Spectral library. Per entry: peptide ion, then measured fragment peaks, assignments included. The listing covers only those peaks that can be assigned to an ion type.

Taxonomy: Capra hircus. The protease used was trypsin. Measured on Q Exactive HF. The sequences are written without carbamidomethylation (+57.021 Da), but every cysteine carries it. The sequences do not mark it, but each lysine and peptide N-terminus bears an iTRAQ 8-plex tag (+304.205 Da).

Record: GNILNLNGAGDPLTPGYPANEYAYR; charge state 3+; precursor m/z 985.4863
136.076 52 immonium Y
141.104 14 internal PA-CO
155.081 55 internal PG
169.097 13 internal PA
175.119 27 y1
183.149 50 internal PL-CO
211.144 47 internal PL
215.140 13 internal LT
312.192 30 internal PLT
318.145 21 internal PGY
362.233 17 b1
476.275 57 b2
492.233 15 y8++
561.363 30 a3
572.284 12 y4
589.359 65 b3
702.445 40 b4
816.490 45 b5
886.416 11 y7
929.560 21 b6
983.456 100 y8
1203.555 17 y10
1300.601 88 y11
1611.773 12 y14
Est. probability: 90%